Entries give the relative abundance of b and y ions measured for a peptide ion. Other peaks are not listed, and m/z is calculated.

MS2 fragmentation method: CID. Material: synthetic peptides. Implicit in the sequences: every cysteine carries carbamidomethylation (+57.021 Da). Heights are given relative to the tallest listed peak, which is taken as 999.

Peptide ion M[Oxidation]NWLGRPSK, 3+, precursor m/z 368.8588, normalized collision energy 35
147.1128	84	y1
166.1024	7	y3^2
234.1448	16	y2
244.1530	27	y4^2
262.0856	136	b2
272.6637	865	y5^2
331.1976	178	y3
387.6894	48	b6^2
422.2454	999	y7^2
436.2158	379	b7^2
448.1649	153	b3
479.7318	558	b8^2
487.2987	23	y4
544.3202	77	y5
561.2490	19	b4
618.2704	3	b5
657.4042	33	y6
774.3716	4	b6
843.4835	1	y7

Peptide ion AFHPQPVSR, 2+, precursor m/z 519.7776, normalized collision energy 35
175.1190	11	y1
219.1128	5	b2
227.1159	3	b4^2
262.1510	5	y2
342.1954	73	y6^2
356.1717	458	b3
361.2194	2	y3
389.2057	1	b7^2
410.7249	566	y7^2
432.7218	6	b8^2
453.2245	7	b4
458.2722	85	y4
484.2591	27	y8^2
581.2831	32	b5
586.3307	34	y5
683.3835	999	y6
777.4042	11	b7
820.4424	27	y7
864.4363	12	b8
967.5108	1	y8

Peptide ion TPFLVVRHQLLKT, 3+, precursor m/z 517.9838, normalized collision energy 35
181.1259	7	y3^2
199.1077	65	b2
248.1605	23	y2
301.6972	2	y5^2
346.1761	64	b3
361.2445	18	y3
370.2267	6	y6^2
407.2527	47	b7^2
448.2773	42	y7^2
459.2602	71	b4
474.3286	24	y4
475.7822	27	b8^2
497.8115	413	y8^2
539.8115	57	b9^2
547.3456	276	y9^2
558.3286	32	b5
596.3535	139	b10^2
602.3872	59	y5
603.8877	419	y10^2
652.8955	182	b11^2
657.3970	12	b6
677.4219	999	y11^2
716.9430	436	b12^2
725.9483	239	y12^2
739.4461	24	y6
813.4981	11	b7
895.5472	3	y7
950.5571	10	b8
994.6156	4	y8
1078.6156	5	b9
1093.6841	2	y9
1191.6997	2	b10
1304.7838	1	b11

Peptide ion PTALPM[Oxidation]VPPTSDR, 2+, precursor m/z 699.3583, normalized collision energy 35
199.1077	3	b2
270.1448	108	b3
290.1459	1	y2
336.6692	2	y6^2
377.1779	12	y3
383.2289	186	b4
386.2034	3	y7^2
478.2256	3	y4
480.2816	30	b5
508.2475	186	y9^2
564.7896	51	y10^2
575.2784	19	y5
600.3081	15	y11^2
627.3171	31	b6
650.8319	9	y12^2
672.3311	389	y6
726.3855	205	b7
771.3995	36	y7
823.4382	16	b8
918.4349	22	y8
920.4910	3	b9
1015.4877	999	y9
1021.5387	15	b10
1108.5707	3	b11
1128.5718	37	y10
1199.6089	29	y11
1223.5977	24	b12
1300.6566	5	y12

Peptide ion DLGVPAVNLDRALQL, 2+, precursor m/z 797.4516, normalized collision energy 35
229.1183	11	b2
260.1605	29	y2
286.1397	67	b3
373.2445	10	y3
385.2082	146	b4
444.2816	8	y4
482.2609	8	b5
521.3062	4	y9^2
553.2980	33	b6
600.3828	30	y5
605.3511	299	y11^2
611.3329	20	b12^2
652.3665	83	b7
654.8853	44	y12^2
667.8750	50	b13^2
683.3961	45	y13^2
715.4097	50	y6
731.9042	277	b14^2
739.9381	26	y14^2
766.4094	30	b8
828.4938	21	y7
879.4935	15	b9
942.5367	114	y8
994.5204	17	b10
1041.6051	34	y9
1112.6422	15	y10
1150.6215	32	b11
1209.6949	999	y11
1221.6586	35	b12
1308.7634	4	y12
1334.7427	172	b13
1365.7849	17	y13
1462.8013	1	b14

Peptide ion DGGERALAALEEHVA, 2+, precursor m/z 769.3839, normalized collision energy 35
230.0771	1	b3
326.1823	30	y3
350.1747	3	b7^2
359.1198	2	b4
420.2165	2	y8^2
421.2118	5	b9^2
455.2249	23	y4
512.2771	3	y10^2
515.2208	9	b5
542.2751	15	b11^2
584.2675	28	y5
586.2579	10	b6
590.3276	20	y11^2
606.7964	15	b12^2
654.8489	17	y12^2
675.3259	999	b13^2
683.3597	13	y13^2
697.3515	35	y6
699.3420	35	b7
711.8704	283	y14^2
724.8600	865	b14^2
770.3792	2	b8
839.4258	29	y8
841.4163	57	b9
952.5098	10	y9
954.5003	100	b10
1023.5469	9	y10
1083.5430	117	b11
1179.6481	3	y11
1212.5854	242	b12
1308.6907	1	y12
1349.6444	9	b13
1365.7122	1	y13

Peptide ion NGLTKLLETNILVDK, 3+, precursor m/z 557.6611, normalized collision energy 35
172.0717	20	b2
181.1077	2	y3^2
237.6497	1	y4^2
262.1397	164	y2
285.1557	153	b3
294.1918	6	y5^2
314.1949	14	b6^2
351.2133	14	y6^2
361.2082	257	y3
370.7369	31	b7^2
386.2034	26	b4
401.7371	84	y7^2
435.2582	34	b8^2
466.2584	53	y8^2
474.2922	327	y4
485.7820	55	b9^2
514.2984	58	b5
542.8035	107	b10^2
579.3425	21	y10^2
587.3763	125	y5
599.3455	96	b11^2
627.3824	30	b6
643.3900	91	y11^2
655.8876	69	b12^2
693.9138	999	y12^2
701.4192	227	y6
705.4218	78	b13^2
740.4665	43	b7
750.4558	280	y13^2
762.9352	84	b14^2
778.9666	110	y14^2
802.4669	71	y7
869.5091	37	b8
931.5095	68	y8
970.5568	16	b9
1044.5935	4	y9
1084.5997	7	b10
1157.6776	2	y10
1197.6837	2	b11

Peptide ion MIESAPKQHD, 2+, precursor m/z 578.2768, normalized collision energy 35
245.1318	229	b2
271.1037	103	y2
312.6586	34	y5^2
348.1772	10	y6^2
374.1744	167	b3
379.1993	6	b7^2
391.6932	44	y7^2
399.1623	36	y3
443.2286	38	b8^2
456.2145	501	y8^2
461.2065	68	b4
511.7580	493	b9^2
512.7565	219	y9^2
527.2573	42	y4
532.2435	122	b5
624.3100	999	y5
629.2963	3	b6
695.3471	186	y6
757.3913	25	b7
782.3792	439	y7
885.4499	130	b8
911.4218	533	y8
1022.5088	4	b9
1024.5059	25	y9

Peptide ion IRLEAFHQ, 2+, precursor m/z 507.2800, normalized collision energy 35
147.0764	66	y1
270.1924	52	b2
284.1353	211	y2
292.1818	1	b5^2
316.1454	1	y5^2
365.7159	5	b6^2
383.2765	16	b3
431.2037	45	y3
434.2454	999	b7^2
450.7379	15	y7^2
502.2408	33	y4
512.3191	51	b4
583.3562	119	b5
631.2834	13	y5
730.4246	930	b6
744.3675	79	y6
867.4835	686	b7
900.4686	2	y7

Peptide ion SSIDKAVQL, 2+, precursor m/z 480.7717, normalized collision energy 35
175.0713	88	b2
260.1605	233	y2
266.1423	1	b5^2
288.1554	30	b3
337.1976	20	y6^2
351.1951	24	b7^2
359.2289	50	y3
393.7396	194	y7^2
403.1823	62	b4
415.2243	999	b8^2
430.2660	32	y4
437.2556	17	y8^2
531.2773	62	b5
558.3610	39	y5
602.3144	66	b6
673.3879	250	y6
701.3828	596	b7
786.4720	224	y7
829.4414	373	b8
873.5040	4	y8